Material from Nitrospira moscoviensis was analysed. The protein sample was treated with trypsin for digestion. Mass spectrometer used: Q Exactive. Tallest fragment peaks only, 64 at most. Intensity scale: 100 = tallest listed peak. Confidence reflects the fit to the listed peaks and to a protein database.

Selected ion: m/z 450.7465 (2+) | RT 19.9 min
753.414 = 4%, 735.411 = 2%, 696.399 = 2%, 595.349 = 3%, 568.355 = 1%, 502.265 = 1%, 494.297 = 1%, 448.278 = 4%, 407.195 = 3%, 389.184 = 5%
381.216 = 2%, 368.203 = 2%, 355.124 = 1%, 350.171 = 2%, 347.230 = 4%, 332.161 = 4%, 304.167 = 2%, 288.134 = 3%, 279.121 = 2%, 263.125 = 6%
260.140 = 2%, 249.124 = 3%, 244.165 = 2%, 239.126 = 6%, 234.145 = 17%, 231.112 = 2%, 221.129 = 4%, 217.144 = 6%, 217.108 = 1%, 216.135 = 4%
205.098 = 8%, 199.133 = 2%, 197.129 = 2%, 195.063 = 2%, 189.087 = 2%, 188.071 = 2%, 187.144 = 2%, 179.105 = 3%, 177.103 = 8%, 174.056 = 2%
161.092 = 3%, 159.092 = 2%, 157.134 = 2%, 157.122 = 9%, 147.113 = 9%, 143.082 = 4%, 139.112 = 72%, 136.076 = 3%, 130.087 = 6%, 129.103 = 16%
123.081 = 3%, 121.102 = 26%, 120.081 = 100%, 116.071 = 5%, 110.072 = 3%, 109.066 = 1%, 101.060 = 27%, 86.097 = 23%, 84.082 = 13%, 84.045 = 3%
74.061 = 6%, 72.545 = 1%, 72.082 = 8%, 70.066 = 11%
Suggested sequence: FGTFTISK
P(correct): 0.99
Modifications: none | Calculated mass: 899.4753 Da | Mass error: +3.5 ppm | Explained intensity: 51% | Cleavages seen: 7 of 7 | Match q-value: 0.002 | Protein's organism: Nitrospira moscoviensis | Observed mass: 899.478 Da | Termini: one end was not made by the enzyme
Peak labels: 120.08 -> imm F, 86.10 -> imm L/I, 234.15 -> y2+, 129.10 -> y1-H2O+, 84.08 -> imm K-NH3, 147.11 -> y1+, 205.10 -> b2+, 177.10 -> a2+, 130.09 -> y1-NH3+, 74.06 -> imm T, 448.28 -> y4+, 221.13 -> TF-CO internal, 216.14 -> y2-H2O+, 332.16 -> TFT-H2O internal, 347.23 -> y3+, 753.41 -> y7+, 288.13 -> b3-H2O+, 249.12 -> TF internal, 407.20 -> GTFT internal, 595.35 -> y5+, 735.41 -> y7-H2O+, 696.40 -> y6+, 368.20 -> y7-H2O++, 231.11 -> TF-H2O internal, 350.17 -> TFT internal